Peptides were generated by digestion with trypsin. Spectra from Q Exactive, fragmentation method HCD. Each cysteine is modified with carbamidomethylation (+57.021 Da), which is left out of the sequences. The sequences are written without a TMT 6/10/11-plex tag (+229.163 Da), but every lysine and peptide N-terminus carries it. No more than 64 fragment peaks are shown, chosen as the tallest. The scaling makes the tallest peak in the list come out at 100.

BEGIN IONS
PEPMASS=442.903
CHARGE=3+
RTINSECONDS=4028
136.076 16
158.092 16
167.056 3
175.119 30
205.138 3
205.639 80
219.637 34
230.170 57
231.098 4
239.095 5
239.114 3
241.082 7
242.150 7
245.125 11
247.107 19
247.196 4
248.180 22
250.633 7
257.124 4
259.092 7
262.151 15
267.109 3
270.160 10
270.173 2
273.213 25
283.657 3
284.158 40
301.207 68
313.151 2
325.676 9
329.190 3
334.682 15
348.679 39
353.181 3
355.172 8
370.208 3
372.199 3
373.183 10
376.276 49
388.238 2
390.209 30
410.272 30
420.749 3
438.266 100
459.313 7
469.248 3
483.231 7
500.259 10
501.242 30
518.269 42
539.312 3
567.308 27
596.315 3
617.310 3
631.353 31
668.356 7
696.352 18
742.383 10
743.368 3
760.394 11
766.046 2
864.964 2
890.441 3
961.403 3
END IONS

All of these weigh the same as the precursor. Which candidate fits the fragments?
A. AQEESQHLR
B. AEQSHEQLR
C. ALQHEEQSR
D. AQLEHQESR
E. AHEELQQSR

E, peptide AHEELQQSR.

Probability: 99%
Assigned peaks: y1-NH3 = 158.09, y1 = 175.12, b2++ = 219.64, cleaved tag = 230.17, internal EE-CO = 231.10, internal HE-CO = 239.11, internal EE-H2O = 241.08, internal LQ = 242.15, y2-NH3 = 245.13, y4-H2O++ = 250.63, internal QQ = 257.12, internal EE = 259.09, y2 = 262.15, internal HE = 267.11, a1 = 273.21, b3++ = 284.16, b1 = 301.21, b4++ = 348.68, internal LQQ = 370.21, y3-H2O = 372.20, y3-NH3 = 373.18, y3 = 390.21, a2 = 410.27, b2 = 438.27, b6++ = 469.25, y4-H2O = 500.26, y4-NH3 = 501.24, y4 = 518.27, a3 = 539.31, b3 = 567.31, y5 = 631.35, a4 = 668.36, b4 = 696.35, y6-H2O = 742.38, y6-NH3 = 743.37, y6 = 760.39